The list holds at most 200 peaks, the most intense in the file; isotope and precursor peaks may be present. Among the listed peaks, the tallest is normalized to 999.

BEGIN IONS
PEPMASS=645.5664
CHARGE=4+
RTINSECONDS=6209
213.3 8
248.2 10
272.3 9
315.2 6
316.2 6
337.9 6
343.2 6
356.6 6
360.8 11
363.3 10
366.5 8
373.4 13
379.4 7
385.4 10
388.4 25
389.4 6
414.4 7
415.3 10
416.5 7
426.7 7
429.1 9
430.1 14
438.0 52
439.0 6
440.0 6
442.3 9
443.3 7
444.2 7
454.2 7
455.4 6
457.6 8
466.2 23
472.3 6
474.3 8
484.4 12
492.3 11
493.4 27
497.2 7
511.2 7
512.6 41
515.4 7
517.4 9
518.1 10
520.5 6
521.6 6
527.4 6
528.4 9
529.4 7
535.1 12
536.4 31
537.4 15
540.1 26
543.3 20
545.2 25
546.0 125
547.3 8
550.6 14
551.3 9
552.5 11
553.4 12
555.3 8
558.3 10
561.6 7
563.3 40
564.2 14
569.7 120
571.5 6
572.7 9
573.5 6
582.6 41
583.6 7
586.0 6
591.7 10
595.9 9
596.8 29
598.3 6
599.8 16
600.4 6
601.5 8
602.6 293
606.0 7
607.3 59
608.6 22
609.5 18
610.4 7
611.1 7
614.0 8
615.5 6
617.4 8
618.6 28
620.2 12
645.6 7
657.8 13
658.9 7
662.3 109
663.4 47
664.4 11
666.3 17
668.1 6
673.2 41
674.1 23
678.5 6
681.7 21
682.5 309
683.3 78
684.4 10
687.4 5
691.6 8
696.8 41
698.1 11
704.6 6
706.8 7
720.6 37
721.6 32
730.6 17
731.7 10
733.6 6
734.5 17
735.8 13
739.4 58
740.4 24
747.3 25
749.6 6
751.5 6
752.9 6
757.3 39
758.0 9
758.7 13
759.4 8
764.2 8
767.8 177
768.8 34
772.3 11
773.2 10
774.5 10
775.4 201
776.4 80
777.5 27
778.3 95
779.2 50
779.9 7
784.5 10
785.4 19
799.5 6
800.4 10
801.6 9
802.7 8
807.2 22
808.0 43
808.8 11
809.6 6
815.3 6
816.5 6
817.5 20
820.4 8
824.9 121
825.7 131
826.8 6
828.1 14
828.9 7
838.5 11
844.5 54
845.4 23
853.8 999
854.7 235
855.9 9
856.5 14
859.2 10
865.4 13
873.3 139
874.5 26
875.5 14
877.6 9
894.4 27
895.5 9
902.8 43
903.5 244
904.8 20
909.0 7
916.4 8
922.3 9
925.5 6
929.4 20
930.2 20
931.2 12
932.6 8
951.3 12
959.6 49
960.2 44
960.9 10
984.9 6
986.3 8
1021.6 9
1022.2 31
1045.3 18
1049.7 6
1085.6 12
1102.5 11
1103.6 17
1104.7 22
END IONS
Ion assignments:
y9 2+	546.0
y11 2+ +SW	682.5
y13 2+ +GL	767.8
y14 2+ +D	824.9
y15 2+ +G	853.8
y15 3+	569.7
y16 3+ +V	602.6
y17 2+ +L	959.6
y21 3+	778.3
b6	662.3
b7 +L	775.4
b5-H2O	545.2
b7-H2O	757.3
b6 13C	663.4
b7 13C	776.4
Ranking:
  C[+57.0215]SDEAVLVGDGLSWGRFGPWSKR (confidence 99%)
Modified residues: carbamidomethylation on C1 | Formula: C114H171N33O34S | Mass error: -0.9 ppm | Bond coverage: 8 of 22 | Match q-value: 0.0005 | Organism: Gallus gallus | Precursor neutral mass: 2578.236 Da | Order not fixed by the main ion series: C1-S2, D3-V6, G11-L12, S13-W14, G15-R23

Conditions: Derived from Gallus gallus. The sample: strain: Lohmann Tradition laying hens; material: egg vitelline membrane; time: 28 days storage; treatment: storage at 20 °C. The sample was digested using trypsin. Recorded on LTQ Orbitrap Velos. Fragments were measured at unit resolution, so match them within 0.5 m/z.